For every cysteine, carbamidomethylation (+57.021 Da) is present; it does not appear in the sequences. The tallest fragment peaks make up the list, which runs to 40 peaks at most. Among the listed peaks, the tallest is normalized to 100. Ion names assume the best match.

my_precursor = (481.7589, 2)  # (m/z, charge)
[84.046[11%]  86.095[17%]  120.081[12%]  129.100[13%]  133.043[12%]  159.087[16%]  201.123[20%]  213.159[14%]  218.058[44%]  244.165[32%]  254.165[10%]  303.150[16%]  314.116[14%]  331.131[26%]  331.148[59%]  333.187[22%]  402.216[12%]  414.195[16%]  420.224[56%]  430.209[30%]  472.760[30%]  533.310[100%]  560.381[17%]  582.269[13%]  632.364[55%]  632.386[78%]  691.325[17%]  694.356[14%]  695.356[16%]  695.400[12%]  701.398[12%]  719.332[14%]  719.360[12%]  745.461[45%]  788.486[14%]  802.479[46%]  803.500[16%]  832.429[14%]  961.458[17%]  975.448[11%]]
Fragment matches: y4 at 533.310 | y5 at 632.386 | b3 at 331.148 | y3 at 420.224 | y7 at 802.479 | y6 at 745.461 | b2 at 218.058 | b4 at 430.209 | parent-18^2 at 472.760 | y2 at 333.187 | LS internal at 201.123 | immonium L/I at 86.095 | a3 at 303.150 | LV internal at 213.159 | a1 at 133.043 | y3-18 at 402.216
Peptide: CGLVLSWK - very high
Modified residues: only the fixed ones
Theoretical neutral mass: 961.5055 Da
Matched intensity: 60%
Bond coverage: 6 of 7
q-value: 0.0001
Organism: Homo sapiens
Order not fixed by the main ion series: W7-K8

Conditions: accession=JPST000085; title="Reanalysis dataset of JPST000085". Sample source (organism): Homo sapiens. Experimental condition: strain: 585A1 induced pluripotent stem cell line; material: cells. Proteins were digested with trypsin. The mass spectrometer was TripleTOF 5600.